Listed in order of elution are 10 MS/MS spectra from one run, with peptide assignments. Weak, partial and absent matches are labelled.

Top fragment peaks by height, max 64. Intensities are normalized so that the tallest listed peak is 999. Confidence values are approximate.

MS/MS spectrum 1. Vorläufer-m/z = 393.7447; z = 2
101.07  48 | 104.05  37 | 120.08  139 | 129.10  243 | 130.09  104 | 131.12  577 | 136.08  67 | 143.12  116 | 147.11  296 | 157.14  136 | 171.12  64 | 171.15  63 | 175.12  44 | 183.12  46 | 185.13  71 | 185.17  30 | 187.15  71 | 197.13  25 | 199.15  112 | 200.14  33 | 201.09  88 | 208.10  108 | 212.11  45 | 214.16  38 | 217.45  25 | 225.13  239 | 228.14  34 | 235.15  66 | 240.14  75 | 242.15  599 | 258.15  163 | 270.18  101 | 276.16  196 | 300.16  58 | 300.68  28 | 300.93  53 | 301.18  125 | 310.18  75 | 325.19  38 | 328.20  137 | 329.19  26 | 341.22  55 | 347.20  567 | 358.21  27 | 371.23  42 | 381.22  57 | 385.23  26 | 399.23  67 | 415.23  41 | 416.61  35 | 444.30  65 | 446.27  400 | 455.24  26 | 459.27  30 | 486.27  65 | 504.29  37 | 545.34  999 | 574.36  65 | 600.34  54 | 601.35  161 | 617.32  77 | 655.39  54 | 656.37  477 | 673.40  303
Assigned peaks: 101.07: Q immonium | 129.10: y1-H2O | 130.09: y1-NH3 | 147.11: y1 | 171.15: internal VV-CO | 199.15: internal VV | 200.14: internal QV-CO | 201.09: internal AE | 214.16: a2 | 225.13: b2-NH3 | 228.14: internal QV | 242.15: b2 | 258.15: y2-H2O | 270.18: internal VVA | 276.16: y2 | 300.16: internal VAE | 328.20: y6-H2O(2+) | 329.19: y3-H2O | 341.22: b3 | 347.20: y3 | 385.23: prec-NH3(2+) | 399.23: internal VVAE | 446.27: y4 | 545.34: y5 | 655.39: y6-H2O | 656.37: y6-NH3 | 673.40: y6
Top hit: LQVVAEK
Est. probability: 0.98
Other contenders: nothing close
Elemental formula: C35H63N9O11 | Calculated monoisotopic mass: 785.4647 Da | Mass error: +12.9 ppm | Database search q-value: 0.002 | Measured neutral mass: 785.475 Da | Residues whose order the peaks leave open: none
Another precursor seems to contribute: GLMAGPGGK, 2+, precursor 394.22. Ions: 171.12: b2 | 358.21: y4 | 415.23: y5 | 486.27: y6 | 617.32: y7

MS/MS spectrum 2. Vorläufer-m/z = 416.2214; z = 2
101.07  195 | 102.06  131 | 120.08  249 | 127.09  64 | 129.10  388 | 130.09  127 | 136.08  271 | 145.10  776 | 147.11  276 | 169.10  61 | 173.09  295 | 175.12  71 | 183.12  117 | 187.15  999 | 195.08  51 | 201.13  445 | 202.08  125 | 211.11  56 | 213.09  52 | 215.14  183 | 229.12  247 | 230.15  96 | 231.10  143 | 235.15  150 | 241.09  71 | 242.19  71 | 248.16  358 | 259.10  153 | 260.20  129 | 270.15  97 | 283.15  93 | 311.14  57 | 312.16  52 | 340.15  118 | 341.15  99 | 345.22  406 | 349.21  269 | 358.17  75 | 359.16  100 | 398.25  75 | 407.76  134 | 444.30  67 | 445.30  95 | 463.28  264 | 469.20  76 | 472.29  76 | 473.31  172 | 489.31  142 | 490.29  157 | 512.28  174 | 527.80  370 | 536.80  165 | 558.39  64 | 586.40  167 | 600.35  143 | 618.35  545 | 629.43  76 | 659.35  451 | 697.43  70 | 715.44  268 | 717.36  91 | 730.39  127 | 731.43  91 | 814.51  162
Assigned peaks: none
Top hit: no peptide assigned
Measured neutral mass: 830.428 Da

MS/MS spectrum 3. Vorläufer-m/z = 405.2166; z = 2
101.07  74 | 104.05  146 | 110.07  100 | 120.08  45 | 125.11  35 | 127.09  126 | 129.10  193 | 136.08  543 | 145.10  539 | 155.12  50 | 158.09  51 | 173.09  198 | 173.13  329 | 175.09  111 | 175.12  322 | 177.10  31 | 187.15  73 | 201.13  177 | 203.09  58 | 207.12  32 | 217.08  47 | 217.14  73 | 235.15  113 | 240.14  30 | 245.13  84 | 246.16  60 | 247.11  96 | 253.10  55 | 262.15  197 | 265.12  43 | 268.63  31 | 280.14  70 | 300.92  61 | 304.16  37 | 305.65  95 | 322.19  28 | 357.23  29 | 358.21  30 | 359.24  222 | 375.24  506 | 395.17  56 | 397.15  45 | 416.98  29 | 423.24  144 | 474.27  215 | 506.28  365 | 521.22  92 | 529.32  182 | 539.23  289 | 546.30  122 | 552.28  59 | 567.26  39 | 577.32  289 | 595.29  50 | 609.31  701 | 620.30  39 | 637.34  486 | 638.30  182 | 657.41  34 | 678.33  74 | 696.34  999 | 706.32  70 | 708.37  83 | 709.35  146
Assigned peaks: 136.08: Y immonium | 145.10: a2 | 158.09: y1-NH3 | 173.09: b2 | 175.12: y1 | 246.16: y2 | 359.24: y3 | 474.27: y4 | 637.34: y5 | 708.37: y6
Top hit: TAYDIAR
Est. probability: 0.95
Other contenders: nothing close
Elemental formula: C35H56N10O12 | Calculated monoisotopic mass: 808.4079 Da | Mass error: +13.2 ppm | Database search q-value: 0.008 | Measured neutral mass: 808.419 Da | Residues whose order the peaks leave open: none

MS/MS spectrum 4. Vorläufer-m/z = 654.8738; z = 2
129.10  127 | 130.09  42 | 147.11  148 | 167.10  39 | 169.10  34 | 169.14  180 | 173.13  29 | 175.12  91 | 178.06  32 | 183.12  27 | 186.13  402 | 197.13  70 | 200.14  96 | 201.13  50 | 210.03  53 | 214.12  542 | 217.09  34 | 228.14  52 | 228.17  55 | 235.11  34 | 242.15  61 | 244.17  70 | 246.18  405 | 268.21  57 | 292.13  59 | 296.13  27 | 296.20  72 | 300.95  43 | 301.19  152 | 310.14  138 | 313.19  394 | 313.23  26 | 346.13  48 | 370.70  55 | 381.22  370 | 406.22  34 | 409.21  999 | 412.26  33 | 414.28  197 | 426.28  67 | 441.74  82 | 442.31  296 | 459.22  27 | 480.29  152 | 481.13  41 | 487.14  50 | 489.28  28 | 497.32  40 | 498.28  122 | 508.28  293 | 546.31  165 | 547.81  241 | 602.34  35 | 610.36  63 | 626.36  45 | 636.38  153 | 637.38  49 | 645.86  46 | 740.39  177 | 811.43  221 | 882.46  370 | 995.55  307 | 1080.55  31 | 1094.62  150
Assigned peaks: none
Top hit: unassigned
Measured neutral mass: 1307.733 Da

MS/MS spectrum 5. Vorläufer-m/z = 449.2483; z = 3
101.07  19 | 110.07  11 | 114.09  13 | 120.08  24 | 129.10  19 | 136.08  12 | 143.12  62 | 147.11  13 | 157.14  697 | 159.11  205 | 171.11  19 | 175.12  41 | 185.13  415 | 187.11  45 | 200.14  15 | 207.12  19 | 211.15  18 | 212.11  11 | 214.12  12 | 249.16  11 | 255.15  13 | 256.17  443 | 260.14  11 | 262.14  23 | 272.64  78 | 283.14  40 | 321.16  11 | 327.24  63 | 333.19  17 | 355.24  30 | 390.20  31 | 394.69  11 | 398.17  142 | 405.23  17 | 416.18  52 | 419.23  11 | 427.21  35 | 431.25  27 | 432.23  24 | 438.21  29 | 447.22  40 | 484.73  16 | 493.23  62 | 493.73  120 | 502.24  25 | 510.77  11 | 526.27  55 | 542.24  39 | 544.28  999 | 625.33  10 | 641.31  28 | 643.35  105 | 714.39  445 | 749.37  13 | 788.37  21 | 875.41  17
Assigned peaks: none
Top hit: not identified
Measured neutral mass: 1344.723 Da

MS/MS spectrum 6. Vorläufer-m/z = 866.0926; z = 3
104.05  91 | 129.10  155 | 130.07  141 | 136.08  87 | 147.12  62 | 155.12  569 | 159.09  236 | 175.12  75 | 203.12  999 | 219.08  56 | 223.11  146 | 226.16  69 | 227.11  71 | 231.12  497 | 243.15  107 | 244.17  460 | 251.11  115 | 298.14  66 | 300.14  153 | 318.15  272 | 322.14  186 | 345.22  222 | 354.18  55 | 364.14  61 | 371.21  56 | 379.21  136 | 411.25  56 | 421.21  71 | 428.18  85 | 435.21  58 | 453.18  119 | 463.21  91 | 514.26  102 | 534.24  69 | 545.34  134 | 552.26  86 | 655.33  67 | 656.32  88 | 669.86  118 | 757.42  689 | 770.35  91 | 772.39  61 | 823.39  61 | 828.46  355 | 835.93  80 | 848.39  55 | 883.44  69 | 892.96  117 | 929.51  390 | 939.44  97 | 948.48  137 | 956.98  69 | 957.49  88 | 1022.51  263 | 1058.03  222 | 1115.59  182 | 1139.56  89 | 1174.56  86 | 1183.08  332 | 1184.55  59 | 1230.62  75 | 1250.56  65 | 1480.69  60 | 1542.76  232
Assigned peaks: none
Top hit: unknown
Measured neutral mass: 2595.256 Da

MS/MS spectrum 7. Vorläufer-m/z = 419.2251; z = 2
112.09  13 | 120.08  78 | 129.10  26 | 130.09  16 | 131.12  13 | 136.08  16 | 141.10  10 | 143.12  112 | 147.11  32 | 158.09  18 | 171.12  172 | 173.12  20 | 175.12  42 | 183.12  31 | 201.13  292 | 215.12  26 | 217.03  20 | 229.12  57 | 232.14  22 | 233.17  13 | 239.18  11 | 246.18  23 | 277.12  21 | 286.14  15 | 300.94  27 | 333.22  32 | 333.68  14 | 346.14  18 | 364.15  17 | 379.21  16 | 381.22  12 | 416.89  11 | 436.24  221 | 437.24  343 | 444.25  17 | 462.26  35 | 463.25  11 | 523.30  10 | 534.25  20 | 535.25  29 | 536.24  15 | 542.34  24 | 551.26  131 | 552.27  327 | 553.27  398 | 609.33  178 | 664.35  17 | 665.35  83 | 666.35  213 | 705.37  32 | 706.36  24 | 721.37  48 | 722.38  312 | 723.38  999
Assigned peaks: 120.08: F immonium | 129.10: y1-H2O | 130.09: y1-NH3 | 147.11: y1 | 201.13: a2 | 229.12: b2 | 246.18: y2 | 333.22: y3 | 444.25: y4-H2O | 462.26: y4 | 609.33: y5
Top hit: DLFESVK
Est. probability: 0.90
Other contenders: nothing close
Elemental formula: C38H60N8O13 | Calculated monoisotopic mass: 836.4280 Da | Mass error: +9.1 ppm | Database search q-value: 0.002 | Measured neutral mass: 836.436 Da | Residues whose order the peaks leave open: D1-L2

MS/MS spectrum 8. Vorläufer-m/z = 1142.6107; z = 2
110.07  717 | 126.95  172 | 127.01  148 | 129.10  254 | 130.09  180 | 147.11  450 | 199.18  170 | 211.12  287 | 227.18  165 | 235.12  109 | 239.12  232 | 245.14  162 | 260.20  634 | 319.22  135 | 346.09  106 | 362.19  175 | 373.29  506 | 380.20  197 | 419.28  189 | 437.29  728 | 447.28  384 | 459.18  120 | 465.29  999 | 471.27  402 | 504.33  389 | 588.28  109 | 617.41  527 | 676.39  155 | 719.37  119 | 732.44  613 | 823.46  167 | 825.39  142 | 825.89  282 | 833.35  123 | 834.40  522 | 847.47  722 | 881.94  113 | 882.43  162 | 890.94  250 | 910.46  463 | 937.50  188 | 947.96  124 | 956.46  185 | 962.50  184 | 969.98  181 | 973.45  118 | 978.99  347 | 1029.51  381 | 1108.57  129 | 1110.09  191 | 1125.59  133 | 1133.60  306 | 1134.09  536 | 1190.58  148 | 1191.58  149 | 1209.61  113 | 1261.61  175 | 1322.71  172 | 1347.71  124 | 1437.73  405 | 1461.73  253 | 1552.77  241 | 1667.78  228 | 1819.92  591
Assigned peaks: none
Top hit: unidentified
Measured neutral mass: 2283.207 Da

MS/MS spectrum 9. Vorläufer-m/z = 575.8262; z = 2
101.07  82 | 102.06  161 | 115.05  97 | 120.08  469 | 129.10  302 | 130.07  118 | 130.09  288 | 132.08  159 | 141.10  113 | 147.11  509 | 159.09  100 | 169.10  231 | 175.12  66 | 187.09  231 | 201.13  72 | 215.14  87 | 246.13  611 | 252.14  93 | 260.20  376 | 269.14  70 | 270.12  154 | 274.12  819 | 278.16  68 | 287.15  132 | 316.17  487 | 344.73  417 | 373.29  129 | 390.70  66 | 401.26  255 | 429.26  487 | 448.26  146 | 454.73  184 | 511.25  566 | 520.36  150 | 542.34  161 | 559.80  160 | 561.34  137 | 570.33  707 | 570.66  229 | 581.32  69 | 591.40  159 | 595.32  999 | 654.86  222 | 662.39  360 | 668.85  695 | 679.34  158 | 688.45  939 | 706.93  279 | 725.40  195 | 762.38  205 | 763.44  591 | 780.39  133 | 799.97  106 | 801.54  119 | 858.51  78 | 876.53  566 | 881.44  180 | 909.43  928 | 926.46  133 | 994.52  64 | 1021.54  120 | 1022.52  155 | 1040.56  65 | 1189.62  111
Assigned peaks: none
Top hit: unknown
Measured neutral mass: 1149.638 Da

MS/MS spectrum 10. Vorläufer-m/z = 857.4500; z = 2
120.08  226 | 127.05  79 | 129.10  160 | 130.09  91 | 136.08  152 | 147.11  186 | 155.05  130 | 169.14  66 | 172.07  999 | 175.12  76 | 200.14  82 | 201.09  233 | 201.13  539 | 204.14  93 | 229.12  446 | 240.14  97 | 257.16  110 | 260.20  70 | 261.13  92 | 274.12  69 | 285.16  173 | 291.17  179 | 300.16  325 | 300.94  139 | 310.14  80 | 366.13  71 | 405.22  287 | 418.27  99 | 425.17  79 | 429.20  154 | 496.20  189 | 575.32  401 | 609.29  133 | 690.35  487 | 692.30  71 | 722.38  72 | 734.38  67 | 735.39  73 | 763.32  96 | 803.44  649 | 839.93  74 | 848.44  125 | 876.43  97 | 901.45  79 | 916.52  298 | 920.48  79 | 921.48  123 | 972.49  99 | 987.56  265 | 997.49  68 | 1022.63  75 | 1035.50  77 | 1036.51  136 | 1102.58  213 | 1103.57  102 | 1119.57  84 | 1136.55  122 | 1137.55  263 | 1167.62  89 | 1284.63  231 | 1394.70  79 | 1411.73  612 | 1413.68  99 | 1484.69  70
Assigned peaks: none
Top hit: no peptide assigned
Measured neutral mass: 1712.885 Da

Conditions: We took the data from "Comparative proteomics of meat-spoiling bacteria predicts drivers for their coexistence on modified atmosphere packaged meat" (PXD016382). Sample conditions: material: bacterial cells; medium: meat simulation medium; time: exponential growth phase. Digestion enzyme: trypsin. MS instrument: Q Exactive HF-X | fragmentation: HCD.